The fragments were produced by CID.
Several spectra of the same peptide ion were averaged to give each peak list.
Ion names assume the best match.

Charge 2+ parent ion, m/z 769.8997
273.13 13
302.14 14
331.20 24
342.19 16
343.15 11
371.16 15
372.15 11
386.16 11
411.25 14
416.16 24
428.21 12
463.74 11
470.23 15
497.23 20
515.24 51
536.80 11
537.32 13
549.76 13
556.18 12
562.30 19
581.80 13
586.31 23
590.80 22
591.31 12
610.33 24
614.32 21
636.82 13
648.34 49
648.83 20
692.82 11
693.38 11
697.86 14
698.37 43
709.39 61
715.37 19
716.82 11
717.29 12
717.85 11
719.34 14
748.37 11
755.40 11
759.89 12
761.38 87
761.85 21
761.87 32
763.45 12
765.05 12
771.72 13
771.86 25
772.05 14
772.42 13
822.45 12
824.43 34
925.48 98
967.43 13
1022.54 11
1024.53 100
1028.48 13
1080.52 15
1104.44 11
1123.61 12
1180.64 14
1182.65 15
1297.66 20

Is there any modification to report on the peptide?
Yes. Mods: deamidation on N4.

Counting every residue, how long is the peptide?
15 residues in total.

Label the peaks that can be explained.
y3 (331.20); b5 (416.16); b6-H2O (497.23); b6 (515.24); y10^2 (562.30); y11-H2O^2 (581.80); a7 (586.31); y11^2 (590.80); b7 (614.32); y12^2 (648.34); y13^2 (697.86); y6 (709.39); b8 (715.37); y14-NH3^2 (717.85); p-NH3^2 (761.38); y7 (824.43); y8 (925.48); b10 (967.43); y9 (1024.53); b11 (1080.52); y10 (1123.61); y11 (1180.64)

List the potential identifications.
SGVN[Deamidated]GVVTDHIQGVR (99%)

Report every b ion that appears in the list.
b5, b6, b7, b8, b10 and b11.

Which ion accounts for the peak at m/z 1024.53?
m/z 1024.53, ion y9, the last 9 residues (VTDHIQGVR), charge 1+.

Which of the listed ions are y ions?
y3, y6, y7, y8, y9, y10, y11, y12 and y13.